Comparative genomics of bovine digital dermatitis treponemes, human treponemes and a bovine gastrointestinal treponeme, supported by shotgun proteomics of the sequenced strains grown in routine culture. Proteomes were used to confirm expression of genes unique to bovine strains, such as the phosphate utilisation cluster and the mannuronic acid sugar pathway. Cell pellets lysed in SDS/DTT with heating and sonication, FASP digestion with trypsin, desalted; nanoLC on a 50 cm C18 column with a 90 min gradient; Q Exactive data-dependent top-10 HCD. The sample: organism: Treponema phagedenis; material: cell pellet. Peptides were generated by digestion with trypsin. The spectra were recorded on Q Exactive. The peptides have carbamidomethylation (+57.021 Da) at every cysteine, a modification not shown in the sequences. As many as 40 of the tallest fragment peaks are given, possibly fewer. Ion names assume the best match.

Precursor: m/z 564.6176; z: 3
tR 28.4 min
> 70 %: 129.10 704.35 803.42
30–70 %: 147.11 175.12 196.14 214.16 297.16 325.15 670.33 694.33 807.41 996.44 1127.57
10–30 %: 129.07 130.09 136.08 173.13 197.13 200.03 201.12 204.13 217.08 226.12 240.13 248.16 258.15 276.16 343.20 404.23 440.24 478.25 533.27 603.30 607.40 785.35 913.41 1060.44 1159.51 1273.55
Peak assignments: 147.11 (y1); 248.16 (y2); 478.25 (y4); 694.33 (y6); 807.41 (y7); 343.20 (b3); 129.10 (y1-H2O); 130.09 (y1-NH3); 226.12 (b2-H2O)
Likeliest peptide: DKVPTNTELSETETK, 0.90
Modified residues: none | Chemical formula: C70H118N18O30 | Monoisotopic mass: 1690.8261 Da | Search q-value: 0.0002 | From protein: Uncharacterized protein (FUT82_15435, A0A0B7GUU1) | Precursor neutral mass: 1690.831 Da
Likely co-fragmented peptide: QIINYM[+15.9949]QDHEAASR (3+, m/z 564.60): 175.12 (y1); 404.23 (y4); 533.27 (y5); 670.33 (y6); 785.35 (y7); 913.41 (y8); 1060.44 (y9)